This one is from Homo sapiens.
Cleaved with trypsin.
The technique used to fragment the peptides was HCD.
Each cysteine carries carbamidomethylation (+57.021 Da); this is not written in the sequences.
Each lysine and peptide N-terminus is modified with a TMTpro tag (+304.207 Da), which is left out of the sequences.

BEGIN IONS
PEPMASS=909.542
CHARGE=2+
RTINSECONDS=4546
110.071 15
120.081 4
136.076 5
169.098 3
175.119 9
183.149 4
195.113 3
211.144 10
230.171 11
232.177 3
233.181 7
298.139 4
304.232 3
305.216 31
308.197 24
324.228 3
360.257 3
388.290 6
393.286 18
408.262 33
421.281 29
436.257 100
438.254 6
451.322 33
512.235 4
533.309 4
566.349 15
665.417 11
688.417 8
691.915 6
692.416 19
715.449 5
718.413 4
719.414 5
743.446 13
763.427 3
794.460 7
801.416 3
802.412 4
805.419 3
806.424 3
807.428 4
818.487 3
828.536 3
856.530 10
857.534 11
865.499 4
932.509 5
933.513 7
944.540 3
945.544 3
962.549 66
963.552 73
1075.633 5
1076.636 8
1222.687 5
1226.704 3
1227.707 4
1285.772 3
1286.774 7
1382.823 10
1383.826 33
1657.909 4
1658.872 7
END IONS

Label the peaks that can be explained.
y1 at 451.322 | y2 at 566.349 | y3 at 665.417 | y4 at 794.460 | y5 at 865.499 | y6 at 962.549 | y7 at 1075.633 | y9 at 1285.772 | y10 at 1382.823 | y10^2 at 691.915 | b1 at 436.257 | b2 at 533.309 | b4 at 743.446 | b5 at 856.530 | y6-H2O at 944.540 | a1 at 408.262 | a4 at 715.449 | a5 at 828.536 | internal-PA at 169.098 | internal-PL-CO at 183.149 | internal-PP at 195.113 | internal-PL at 211.144 | internal-PAE at 298.139 | internal-PPL at 308.197 | internal-PLI at 324.228 | internal-PPLI at 421.281 | internal-PAEVD at 512.235 | intact tag at 305.216 | y6-H2O 13C at 945.544 | y6 13C at 963.552

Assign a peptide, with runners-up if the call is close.
- MPPLIPAEVDK: secure

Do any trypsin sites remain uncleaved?
There are none.

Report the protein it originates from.
Microtubule-actin cross-linking factor 1, isoforms 6/7 (MACF1, O94854), residues 2043 to 2053.

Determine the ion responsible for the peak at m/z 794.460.
The signal at m/z 794.460 is annotated y4: the last 4 residues (EVDK), charge 1+.

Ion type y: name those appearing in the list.
y1, y2, y3, y4, y5, y6, y7, y9 and y10.